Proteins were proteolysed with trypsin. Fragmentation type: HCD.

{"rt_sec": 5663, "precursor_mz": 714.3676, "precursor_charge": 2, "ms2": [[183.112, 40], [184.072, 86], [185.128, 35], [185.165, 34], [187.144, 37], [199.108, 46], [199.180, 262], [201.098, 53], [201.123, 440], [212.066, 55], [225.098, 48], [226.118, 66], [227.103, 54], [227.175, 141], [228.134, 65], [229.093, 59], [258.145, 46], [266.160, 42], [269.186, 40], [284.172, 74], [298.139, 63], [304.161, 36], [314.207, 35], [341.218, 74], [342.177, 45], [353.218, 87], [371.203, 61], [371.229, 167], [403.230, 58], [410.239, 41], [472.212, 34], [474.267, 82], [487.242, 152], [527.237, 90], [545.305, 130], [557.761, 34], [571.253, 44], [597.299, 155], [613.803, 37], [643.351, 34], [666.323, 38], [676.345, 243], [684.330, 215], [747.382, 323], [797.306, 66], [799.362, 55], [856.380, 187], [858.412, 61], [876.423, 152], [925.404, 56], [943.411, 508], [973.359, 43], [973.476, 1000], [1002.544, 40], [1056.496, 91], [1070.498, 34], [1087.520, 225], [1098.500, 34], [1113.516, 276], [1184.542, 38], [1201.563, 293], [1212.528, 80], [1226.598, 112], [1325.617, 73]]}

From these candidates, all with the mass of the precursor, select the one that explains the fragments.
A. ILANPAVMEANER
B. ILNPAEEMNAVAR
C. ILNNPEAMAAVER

The answer is C, ILNNPEAMAAVER. The matched b and y ions number 3 for A, 4 for B and 13 for C.

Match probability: 99%
Marked peaks: 304.16: y2, 403.23: y3, 474.27: y4, 545.31: y5, 676.35: y6, 747.38: y7, 876.42: y8, 973.48: y9, 487.24: y9^2, 1087.52: y10, 1201.56: y11, 227.18: b2, 341.22: b3, 858.41: y8-18, 1070.50: y10-17, 1184.54: y11-17, 199.18: a2, 199.11: internal PE-28, 201.10: internal NN-28, 227.10: internal PE, 228.13: internal LN, 229.09: internal NN, 298.14: internal PEA, 342.18: internal LNN, 571.25: internal PEAMAA